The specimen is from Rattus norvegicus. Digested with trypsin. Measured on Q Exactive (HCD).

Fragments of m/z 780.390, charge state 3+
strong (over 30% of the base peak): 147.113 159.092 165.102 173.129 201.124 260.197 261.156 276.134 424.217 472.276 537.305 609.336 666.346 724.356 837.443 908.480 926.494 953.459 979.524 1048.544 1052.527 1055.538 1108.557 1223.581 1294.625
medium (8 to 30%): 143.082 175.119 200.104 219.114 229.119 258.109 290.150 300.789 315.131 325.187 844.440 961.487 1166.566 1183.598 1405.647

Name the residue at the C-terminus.
K, that is, lysine.

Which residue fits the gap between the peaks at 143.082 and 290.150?
They sit 147.068 apart, and that matches phenylalanine (F) (residue mass 147.068).

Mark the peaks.
  147.113 y1 +K
  260.197 y2 +L
  472.276 y4 +PD
  609.336 y5 +H
  724.356 y6 +D
  837.443 y7 +L
  908.480 y8 +A
  979.524 y9 +A
  1108.557 y10 +E
  1223.581 y11 +D
  1294.625 y12 +A
  961.487 y18++
  143.082 b2 +AA
  290.150 b3 +F
  1405.647 y13-NH3
  173.129 internal-SL-CO
  200.104 internal-AQ
  201.124 internal-SL
  219.114 internal-AF
  229.119 internal-LD
  276.134 internal-FQ
  315.131 internal-DAQ

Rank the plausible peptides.
AAFQSLLDAQADEAALDHPDLK
Certainty: 0.99

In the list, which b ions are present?
b2 and b3.

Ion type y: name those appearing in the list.
y1, y2, y4, y5, y6, y7, y8, y9, y10, y11, y12 and y18.